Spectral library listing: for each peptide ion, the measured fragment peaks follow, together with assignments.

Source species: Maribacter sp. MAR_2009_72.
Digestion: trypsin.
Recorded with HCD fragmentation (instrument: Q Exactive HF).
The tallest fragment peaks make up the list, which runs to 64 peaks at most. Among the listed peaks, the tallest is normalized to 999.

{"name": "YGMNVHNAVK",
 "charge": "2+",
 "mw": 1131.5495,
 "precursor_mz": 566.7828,
 "ions": [[84.081, 271, "K-NH3 immonium"], [86.097, 999], [87.056, 86, "N immonium"], [104.053, 467, "M immonium"], [110.071, 332, "H immonium"], [120.080, 64], [129.102, 435, "y1-H2O"], [130.085, 283, "y1-NH3"], [136.075, 984, "Y immonium"], [147.112, 527, "y1"], [173.128, 180], [175.118, 258], [183.112, 125], [193.097, 134, "a2"], [200.138, 71], [213.371, 97], [216.098, 63], [221.093, 273, "b2"], [228.097, 74], [228.134, 289], [246.180, 104, "y2"], [252.107, 92, "HN internal"], [262.150, 233], [285.157, 81, "NAV internal"], [311.170, 156], [317.218, 60, "y3"], [323.145, 59, "HNA internal"], [329.180, 109], [391.218, 70, "y7^2"], [422.213, 92, "VHNA internal"], [431.260, 169, "y4"], [441.213, 282], [451.248, 131], [455.212, 205], [456.737, 161, "y8^2"], [459.262, 59], [460.267, 140], [466.171, 70, "b4"], [485.246, 225, "y9^2"], [497.757, 61], [536.255, 59], [549.248, 95], [550.235, 107], [558.266, 103, "prec-NH3^2"], [577.294, 118], [611.286, 179], [646.343, 73], [667.385, 124, "y6"], [676.358, 174], [702.360, 196], [703.354, 530], [715.393, 172], [773.429, 83], [781.428, 276, "y7"], [802.417, 103], [803.422, 200], [823.388, 65], [832.425, 62], [887.376, 108, "b8"], [903.464, 100], [904.468, 179], [912.464, 89, "y8"], [969.475, 195, "y9"], [986.447, 79, "b9"]]}
Assignment confidence: 99%

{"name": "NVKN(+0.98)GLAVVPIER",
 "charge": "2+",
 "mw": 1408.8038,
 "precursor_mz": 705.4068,
 "ions": [[101.071, 119], [110.071, 96], [116.071, 91], [129.102, 949], [130.087, 160], [136.076, 376], [141.102, 326], [147.112, 327], [175.119, 134, "y1"], [183.149, 90], [186.123, 390, "a2"], [201.123, 105], [204.134, 120], [214.118, 142, "b2"], [226.119, 259], [239.113, 94], [240.098, 118], [243.133, 169], [244.129, 85], [272.124, 238], [272.175, 246], [297.156, 97], [300.171, 147], [315.083, 391], [317.218, 87], [343.077, 365], [351.203, 336], [356.217, 182], [398.239, 121], [403.162, 126], [416.225, 87], [462.237, 455], [463.235, 101], [464.287, 156], [473.308, 104], [484.765, 136], [514.300, 240, "y4"], [517.272, 84], [533.274, 160], [538.809, 109], [556.326, 999], [588.312, 152], [598.851, 315, "y11^2"], [608.339, 144], [613.359, 111, "y5"], [626.290, 156], [688.414, 188], [697.359, 221], [716.366, 119], [783.470, 167, "y7"], [786.378, 86], [815.501, 89], [849.480, 121], [886.532, 270], [897.418, 138], [913.441, 169], [953.576, 212, "y9"], [960.472, 87], [968.514, 328], [1026.506, 91], [1068.603, 589, "y10"], [1111.645, 569], [1155.601, 127], [1196.710, 143, "y11"]]}
Assignment confidence: 99%